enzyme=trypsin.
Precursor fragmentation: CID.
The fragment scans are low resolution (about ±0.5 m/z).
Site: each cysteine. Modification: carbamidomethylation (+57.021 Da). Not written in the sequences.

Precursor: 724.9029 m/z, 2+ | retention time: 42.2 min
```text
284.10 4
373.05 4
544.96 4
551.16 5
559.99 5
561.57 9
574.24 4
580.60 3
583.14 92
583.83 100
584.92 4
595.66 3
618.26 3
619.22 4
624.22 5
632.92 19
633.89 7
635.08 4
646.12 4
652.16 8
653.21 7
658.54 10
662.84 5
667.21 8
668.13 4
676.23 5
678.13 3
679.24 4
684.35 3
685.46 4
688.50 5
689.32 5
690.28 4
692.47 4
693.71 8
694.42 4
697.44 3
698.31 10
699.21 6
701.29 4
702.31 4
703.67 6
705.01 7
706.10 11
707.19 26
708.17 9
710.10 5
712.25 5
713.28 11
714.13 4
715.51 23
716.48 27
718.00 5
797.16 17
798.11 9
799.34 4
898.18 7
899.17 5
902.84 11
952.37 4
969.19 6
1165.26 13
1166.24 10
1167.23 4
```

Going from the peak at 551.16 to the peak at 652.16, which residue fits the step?
Gap of 101.00 observed, consistent with residue mass 101.05 for threonine (T).

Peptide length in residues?
It has 14 residues.

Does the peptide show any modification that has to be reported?
Nope.

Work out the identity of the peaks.
373.05: y3 +PEK
797.16: y7
898.18: y8 +T
969.19: y9 +A
1165.26: y11 +PV
583.14: y11^2
632.92: y12^2 +V
284.10: b3 +AIV
551.16: b6 +PVA
652.16: b7 +T
715.51: prec-H2O^2
716.48: prec-NH3^2
798.11: y7 M+1
899.17: y8 M+1
1166.24: y11 M+1

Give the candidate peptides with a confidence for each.
AIVPVATPPTEPEK
Posterior probability: 0.99
Other contenders: none

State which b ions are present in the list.
b3, b6 and b7.

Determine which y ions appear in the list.
y3, y7, y8, y9, y11 and y12.

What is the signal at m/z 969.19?
m/z 969.19 = y9; the last 9 residues (ATPPTEPEK), charge 1+.